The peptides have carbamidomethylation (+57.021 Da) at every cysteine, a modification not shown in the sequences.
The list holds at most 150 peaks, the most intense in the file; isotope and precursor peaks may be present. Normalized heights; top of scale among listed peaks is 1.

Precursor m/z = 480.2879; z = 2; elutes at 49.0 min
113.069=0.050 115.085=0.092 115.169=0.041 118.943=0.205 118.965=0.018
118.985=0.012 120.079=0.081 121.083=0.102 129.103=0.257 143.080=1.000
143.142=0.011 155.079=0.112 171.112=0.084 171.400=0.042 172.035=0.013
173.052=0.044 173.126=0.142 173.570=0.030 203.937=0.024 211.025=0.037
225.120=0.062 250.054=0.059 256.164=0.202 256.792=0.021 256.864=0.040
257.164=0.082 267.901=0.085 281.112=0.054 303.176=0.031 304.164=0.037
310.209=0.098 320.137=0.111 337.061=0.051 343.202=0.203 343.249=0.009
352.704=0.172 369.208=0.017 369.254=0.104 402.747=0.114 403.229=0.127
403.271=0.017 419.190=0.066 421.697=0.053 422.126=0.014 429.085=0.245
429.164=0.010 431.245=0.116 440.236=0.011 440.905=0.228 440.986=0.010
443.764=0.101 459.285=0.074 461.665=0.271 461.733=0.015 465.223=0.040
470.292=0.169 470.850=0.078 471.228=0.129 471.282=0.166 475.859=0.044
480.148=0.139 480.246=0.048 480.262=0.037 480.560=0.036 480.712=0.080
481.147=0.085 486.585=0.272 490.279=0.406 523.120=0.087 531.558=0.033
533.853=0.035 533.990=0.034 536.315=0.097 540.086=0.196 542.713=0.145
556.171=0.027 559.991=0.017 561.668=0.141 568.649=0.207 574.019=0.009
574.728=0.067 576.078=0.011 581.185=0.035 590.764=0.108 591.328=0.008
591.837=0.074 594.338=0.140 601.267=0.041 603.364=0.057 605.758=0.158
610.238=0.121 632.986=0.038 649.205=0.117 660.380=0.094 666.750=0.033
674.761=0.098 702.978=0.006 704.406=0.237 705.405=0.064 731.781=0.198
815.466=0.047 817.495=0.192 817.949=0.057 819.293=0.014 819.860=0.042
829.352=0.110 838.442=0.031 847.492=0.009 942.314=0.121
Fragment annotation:
490.28	y4
591.33	y5
704.41	y6
352.70	y6++
817.50	y7
143.08	b1
256.16	b2
369.25	b3
470.29	b4
115.09	a1
471.28	prec-H2O++
705.41	y6 isotope
Sequences that fit:
1) (+43.01)-VLLTMIAR | 0.75

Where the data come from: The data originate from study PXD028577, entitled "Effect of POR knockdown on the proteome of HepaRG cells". This one is from Homo sapiens. Conditions of this sample: strain: HepaRG; material: differentiated HepaRG cells. Proteins were cut into peptides with trypsin. The experiment used 6550 iFunnel Q-TOF LC/MS as its mass spectrometer.